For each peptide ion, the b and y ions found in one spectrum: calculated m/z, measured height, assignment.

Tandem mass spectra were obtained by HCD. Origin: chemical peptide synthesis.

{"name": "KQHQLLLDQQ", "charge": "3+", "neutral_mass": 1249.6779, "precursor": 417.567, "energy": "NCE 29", "moz": [147.076,257.161,261.643,318.185,374.727,394.220,431.269,488.782,522.278,552.812,635.362,748.446,861.531,976.557], "abundance": [100.0,3.0,6.0,30.0,89.0,12.0,49.0,76.0,11.0,18.0,20.0,26.0,6.0,5.0], "assignment": ["y1+","b2+","b4++","b5++","b6++","b3+","b7++","b8++","b4+","b9++","b5+","b6+","b7+","b8+"]}

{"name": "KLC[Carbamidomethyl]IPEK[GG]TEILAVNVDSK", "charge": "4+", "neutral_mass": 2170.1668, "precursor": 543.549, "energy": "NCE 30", "moz": [147.113,234.145,242.186,331.179,349.172,371.202,402.217,448.240,515.301,562.283,575.319,607.316,661.352,663.858,720.400,732.389,741.396,755.919,805.453,845.473,983.534,1213.625], "abundance": [11.0,32.0,4.0,7.0,30.0,3.0,13.0,23.0,100.0,94.0,3.0,17.0,57.0,33.0,14.0,65.0,13.0,11.0,3.0,14.0,6.0,3.0], "assignment": ["y1+","y2+","b2+","y6++","y3+","b6++","b3+","y4+","b4+","y5+","b14+++","b9++","y6+","b10++","b11++","y7+","b6+","b12++","b13++","y8+","b7+","b9+"]}

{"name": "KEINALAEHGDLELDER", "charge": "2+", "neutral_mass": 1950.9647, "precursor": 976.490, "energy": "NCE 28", "moz": [304.162,669.393,740.430,774.399,847.921,869.473,912.442,946.448,1006.532,1083.506,1212.549,1283.586,1396.670,1648.818], "abundance": [100.0,33.3,16.7,16.7,33.3,33.3,16.7,33.3,16.7,50.0,16.7,50.0,16.7,33.3], "assignment": ["y2+","b6+","b7+","y6+","y15++","b8+","y16++","y8+","b9+","y9+","y10+","y11+","y12+","b15+"]}

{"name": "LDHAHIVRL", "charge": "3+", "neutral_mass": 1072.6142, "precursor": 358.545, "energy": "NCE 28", "moz": [229.118,250.681,287.640,288.203,319.211,354.729,366.177,387.271,423.259,437.214,471.767,480.772,500.355,574.273,637.414,708.452], "abundance": [6.0,4.0,8.0,10.0,14.0,18.0,6.0,66.0,69.0,6.0,26.0,100.0,56.0,11.0,73.0,61.0], "assignment": ["b2+","y4++","b5++","y2+","y5++","y6++","b3+","y3+","y7++","b4+","b8++","y8++","y4+","b5+","y5+","y6+"]}

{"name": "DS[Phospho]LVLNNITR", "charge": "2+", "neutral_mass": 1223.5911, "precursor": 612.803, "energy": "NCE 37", "moz": [175.119,276.167,283.033,389.251,396.117,495.185,503.294,617.337,730.421,829.489,942.573], "abundance": [10.0,7.0,4.0,4.0,2.0,1.0,10.0,39.0,100.0,47.0,3.0], "assignment": ["y1+","y2+","b2+","y3+","b3+","b4+","y4+","y5+","y6+","y7+","y8+"]}

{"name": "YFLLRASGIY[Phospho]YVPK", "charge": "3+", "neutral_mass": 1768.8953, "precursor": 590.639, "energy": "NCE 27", "moz": [244.166,311.139,424.223,431.709,460.220,617.305,632.810,673.847,730.389,749.327,803.923,908.499,919.432,1077.502,1264.613], "abundance": [23.0,18.0,2.0,1.0,1.0,5.0,3.0,24.0,100.0,3.0,35.0,2.0,2.0,1.0,1.0], "assignment": ["y2+","b2+","b3+","y6++","y7++","y10++","b10++","y11++","y12++","y5+","y13++","b8+","y7+","y9+","b10+"]}

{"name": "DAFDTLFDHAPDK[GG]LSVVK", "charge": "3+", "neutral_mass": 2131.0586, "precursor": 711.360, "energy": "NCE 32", "moz": [147.113,173.128,187.071,246.181,334.140,345.250,432.282,449.167,500.295,535.814,545.366,550.214,604.343,661.857,735.391,787.504,791.933,842.457,899.970,973.505,999.583,1070.620,1207.679], "abundance": [39.0,5.0,70.0,56.0,18.0,11.0,26.0,10.0,13.0,9.0,9.0,10.0,26.0,24.0,54.0,19.0,39.0,66.0,99.0,55.0,100.0,40.0,18.0], "assignment": ["y1+","y3++","b2+","y2+","b3+","y3+","y4+","b4+","y8++","y9++","y5+","b5+","y10++","y11++","y12++","y6+","y13++","y14++","y15++","y16++","y8+","y9+","y10+"]}

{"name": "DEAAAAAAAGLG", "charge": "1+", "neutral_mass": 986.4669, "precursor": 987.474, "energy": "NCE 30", "moz": [245.077,316.114,387.151,458.188,529.225,600.262,671.299,742.337,799.358], "abundance": [9.0,39.0,41.0,47.0,88.0,100.0,64.0,21.0,18.0], "assignment": ["b2+","b3+","b4+","b5+","b6+","b7+","b8+","b9+","b10+"]}

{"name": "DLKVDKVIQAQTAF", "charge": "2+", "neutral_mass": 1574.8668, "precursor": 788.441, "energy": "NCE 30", "moz": [166.086,229.118,237.123,338.171,357.213,456.282,466.230,520.311,537.267,555.830,571.309,619.859,665.325,670.383,674.385,699.404,705.901,730.927,778.409,798.472,911.556,1039.615,1110.652,1120.600,1219.668,1238.710], "abundance": [58.8,22.1,35.3,36.8,35.3,100.0,19.1,8.8,8.8,30.9,48.5,57.4,19.1,76.5,36.8,35.3,32.3,16.2,11.8,86.8,76.5,61.8,61.8,26.5,35.3,61.8], "assignment": ["y1+","b2+","y2+","y3+","b3+","b4+","y4+","b9++","y5+","b10++","b5+","b11++","y6+","b12++","y12++","b6+","b13++","y13++","y7+","b7+","b8+","b9+","b10+","y10+","y11+","b11+"]}

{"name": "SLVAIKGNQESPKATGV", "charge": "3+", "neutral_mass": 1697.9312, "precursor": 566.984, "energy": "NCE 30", "moz": [118.086,175.108,201.123,276.155,286.674,300.192,347.193,371.229,475.287,572.340,608.320,612.833,659.372,664.862,700.381,712.399,749.915,783.472,788.415,911.531,1087.538,1215.633], "abundance": [8.0,5.0,59.0,2.0,2.0,12.0,2.0,5.0,2.0,22.0,16.0,4.0,14.0,19.0,55.0,1.0,100.0,2.0,5.0,2.0,9.0,3.0], "assignment": ["y1+","y2+","b2+","y3+","y6++","b3+","y4+","b4+","y5+","y6+","y12++","b12++","y7+","y13++","y14++","b14++","y15++","b8+","y8+","b9+","y11+","y12+"]}

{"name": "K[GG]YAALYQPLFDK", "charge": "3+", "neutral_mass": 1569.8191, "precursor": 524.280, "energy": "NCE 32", "moz": [136.074,147.113,262.140,310.176,406.208,409.208,412.719,477.246,522.292,548.283,619.345,661.367,747.404,824.430,910.467,952.489], "abundance": [84.0,10.0,13.0,14.0,4.0,29.0,1.0,9.0,13.0,23.0,100.0,76.0,4.0,22.0,5.0,3.0], "assignment": ["immonium Y","y1+","y2+","y5++","b2+","y3+","b6++","b3+","y4+","b4+","y5+","b5+","y6+","b6+","y7+","b7+"]}